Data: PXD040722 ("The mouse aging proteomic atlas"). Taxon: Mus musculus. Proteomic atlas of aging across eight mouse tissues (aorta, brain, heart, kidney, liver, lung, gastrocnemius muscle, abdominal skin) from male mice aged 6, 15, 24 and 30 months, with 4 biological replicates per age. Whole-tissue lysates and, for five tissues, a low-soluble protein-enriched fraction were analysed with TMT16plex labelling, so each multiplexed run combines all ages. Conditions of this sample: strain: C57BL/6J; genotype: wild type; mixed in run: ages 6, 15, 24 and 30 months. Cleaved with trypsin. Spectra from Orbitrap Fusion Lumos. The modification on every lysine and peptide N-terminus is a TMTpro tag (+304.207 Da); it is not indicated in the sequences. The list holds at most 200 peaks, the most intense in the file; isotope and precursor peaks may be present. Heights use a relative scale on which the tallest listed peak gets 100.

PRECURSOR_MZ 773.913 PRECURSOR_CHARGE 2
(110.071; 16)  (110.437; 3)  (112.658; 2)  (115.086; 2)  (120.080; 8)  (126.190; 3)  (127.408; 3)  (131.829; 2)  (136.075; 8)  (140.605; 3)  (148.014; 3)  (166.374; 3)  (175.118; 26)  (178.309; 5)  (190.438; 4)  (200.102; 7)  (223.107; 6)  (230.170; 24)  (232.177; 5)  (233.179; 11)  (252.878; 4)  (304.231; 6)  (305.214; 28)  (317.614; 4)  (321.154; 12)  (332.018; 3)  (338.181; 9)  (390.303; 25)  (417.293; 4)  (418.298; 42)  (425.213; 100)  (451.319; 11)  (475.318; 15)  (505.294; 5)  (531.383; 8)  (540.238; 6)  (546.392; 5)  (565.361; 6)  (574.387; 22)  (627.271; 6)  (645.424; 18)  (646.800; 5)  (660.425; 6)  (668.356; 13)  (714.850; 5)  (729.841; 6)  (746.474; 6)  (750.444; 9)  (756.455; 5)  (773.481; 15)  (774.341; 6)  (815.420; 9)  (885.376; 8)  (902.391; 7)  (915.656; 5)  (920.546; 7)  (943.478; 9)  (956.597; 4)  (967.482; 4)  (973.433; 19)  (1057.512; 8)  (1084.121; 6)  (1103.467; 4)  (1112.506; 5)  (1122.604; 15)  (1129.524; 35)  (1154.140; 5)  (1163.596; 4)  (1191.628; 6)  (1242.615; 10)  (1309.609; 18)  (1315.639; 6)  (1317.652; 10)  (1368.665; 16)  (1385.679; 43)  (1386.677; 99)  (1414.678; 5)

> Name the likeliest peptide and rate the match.
1) IGVAQFSDSYR (99%)

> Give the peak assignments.
y1 (175.118) | y2 (338.181) | y3 (425.213) | y4 (540.238) | y5 (627.271) | y7 (902.391) | y8 (973.433) | y10 (1129.524) | b1 (418.298) | b2 (475.318) | b3 (574.387) | b4 (645.424) | b6 (920.546) | b8 (1122.604) | y2-NH3 (321.154) | y7-NH3 (885.376) | y10-NH3 (1112.506) | b5-NH3 (756.455) | b9-H2O (1191.628) | a1 (390.303) | a3 (546.392) | internal AQ (200.102) | imm(F) (120.080) | imm(Y) (136.075) | tag ion (305.214)

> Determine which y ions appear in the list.
y1, y2, y3, y4, y5, y7, y8 and y10.

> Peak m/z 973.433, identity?
m/z 973.433 is y8: the last 8 residues (AQFSDSYR), charge 1+.